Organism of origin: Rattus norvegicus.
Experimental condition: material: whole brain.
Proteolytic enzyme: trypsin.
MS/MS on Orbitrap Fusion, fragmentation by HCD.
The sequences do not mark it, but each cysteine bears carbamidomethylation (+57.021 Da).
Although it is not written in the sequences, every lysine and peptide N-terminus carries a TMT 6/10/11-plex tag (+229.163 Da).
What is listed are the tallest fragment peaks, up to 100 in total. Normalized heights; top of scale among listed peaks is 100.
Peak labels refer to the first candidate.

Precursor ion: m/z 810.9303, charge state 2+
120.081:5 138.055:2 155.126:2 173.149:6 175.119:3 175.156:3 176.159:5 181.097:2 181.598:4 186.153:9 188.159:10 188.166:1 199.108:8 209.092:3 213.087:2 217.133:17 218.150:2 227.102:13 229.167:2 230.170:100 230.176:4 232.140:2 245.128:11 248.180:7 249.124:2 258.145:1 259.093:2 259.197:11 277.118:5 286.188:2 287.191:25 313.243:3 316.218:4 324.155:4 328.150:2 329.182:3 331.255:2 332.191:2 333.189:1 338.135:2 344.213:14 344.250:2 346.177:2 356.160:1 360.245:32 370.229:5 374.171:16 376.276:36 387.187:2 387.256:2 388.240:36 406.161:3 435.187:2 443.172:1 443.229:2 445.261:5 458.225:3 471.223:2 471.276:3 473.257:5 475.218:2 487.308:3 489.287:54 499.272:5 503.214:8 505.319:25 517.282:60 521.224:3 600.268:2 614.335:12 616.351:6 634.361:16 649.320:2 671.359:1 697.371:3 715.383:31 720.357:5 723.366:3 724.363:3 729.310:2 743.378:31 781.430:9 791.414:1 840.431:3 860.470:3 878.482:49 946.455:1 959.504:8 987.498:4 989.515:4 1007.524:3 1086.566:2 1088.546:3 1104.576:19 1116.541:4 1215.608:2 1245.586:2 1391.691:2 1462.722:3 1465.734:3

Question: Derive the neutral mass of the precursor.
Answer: The neutral mass is 1619.846 Da, from (m/z − 1.00728) × 2.

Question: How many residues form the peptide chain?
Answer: Residues: 10.

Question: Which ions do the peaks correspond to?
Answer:
mz,ion
376.276,y1 +K
505.319,y2 +E
634.361,y3 +E
781.430,y4 +F
878.482,y5 +P
1007.524,y6 +E
1104.576,y7 +P
287.191,b1 +G
388.240,b2 +T
517.282,b3 +E
614.335,b4 +P
743.378,b5 +E
840.431,b6 +P
987.498,b7 +F
1116.541,b8 +E
1245.586,b9 +E
487.308,y2-H2O
616.351,y3-H2O
860.470,y5-H2O
989.515,y6-H2O
1086.566,y7-H2O
1215.608,y8-H2O
370.229,b2-H2O
499.272,b3-H2O
259.197,a1
360.245,a2
489.287,a3
715.383,a5
959.504,a7
1088.546,a8
199.108,internal EP-CO
209.092,internal EP-H2O
217.133,internal PF-CO
227.102,internal EP
245.128,internal PF
249.124,internal FE-CO
259.093,internal EE
277.118,internal FE
324.155,internal PEP
328.150,internal TEP
356.160,internal EPF-H2O
374.171,internal EPF
406.161,internal FEE
471.223,internal PEPF
503.214,internal EPFE
600.268,internal PEPFE
729.310,internal PEPFEE
120.081,F immonium
230.170,intact tag

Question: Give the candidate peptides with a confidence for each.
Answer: GTEPEPFEEK, probability 99%

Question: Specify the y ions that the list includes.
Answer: y1, y2, y3, y4, y5, y6 and y7.

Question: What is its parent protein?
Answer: Large ribosomal subunit protein uL2m (Mrpl2, Q498T4), residues 115 to 124.

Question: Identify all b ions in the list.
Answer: b1, b2, b3, b4, b5, b6, b7, b8 and b9.